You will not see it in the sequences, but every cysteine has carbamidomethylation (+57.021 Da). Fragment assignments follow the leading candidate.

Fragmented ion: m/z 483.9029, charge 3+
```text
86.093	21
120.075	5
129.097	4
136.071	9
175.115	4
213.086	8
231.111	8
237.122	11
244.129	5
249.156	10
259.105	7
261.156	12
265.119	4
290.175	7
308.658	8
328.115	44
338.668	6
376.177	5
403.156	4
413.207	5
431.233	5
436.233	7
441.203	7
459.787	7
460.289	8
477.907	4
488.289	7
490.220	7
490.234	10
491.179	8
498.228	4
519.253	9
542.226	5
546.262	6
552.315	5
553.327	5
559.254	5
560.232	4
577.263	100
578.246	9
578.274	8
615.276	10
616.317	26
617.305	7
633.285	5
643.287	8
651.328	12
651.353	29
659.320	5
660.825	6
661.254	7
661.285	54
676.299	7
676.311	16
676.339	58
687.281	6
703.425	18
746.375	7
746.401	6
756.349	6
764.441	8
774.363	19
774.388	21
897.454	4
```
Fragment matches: 261.156 -> y2 +NK; 376.177 -> y3 +D; 490.220 -> y4 +N; 577.263 -> y5 +S; 676.339 -> y6 +V; 338.668 -> y6++; 431.233 -> b4; 546.262 -> b5 +D; 661.285 -> b6 +D; 774.363 -> b7 +I; 244.129 -> y2-NH3; 559.254 -> y5-H2O; 560.232 -> y5-NH3; 756.349 -> b7-H2O; 746.375 -> a7; 328.115 -> internal PDD; 441.203 -> internal PDDI; 491.179 -> internal YPDD
Top candidate: IGYPDDIVSNDNK (99%)
Monoisotopic mass: 1448.6783 Da
Mass error: +5.9 ppm
Share of listed intensity explained: 47%
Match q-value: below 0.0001
Source protein: Neprilysin (MME, P08473)
Observed mass: 1448.687 Da
Residues the ladder does not order: I1-P4, N12-K13

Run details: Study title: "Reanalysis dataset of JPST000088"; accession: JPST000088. Taxonomy: Homo sapiens. Digestion of the proteins employed trypsin. MS/MS acquired on TripleTOF 5600.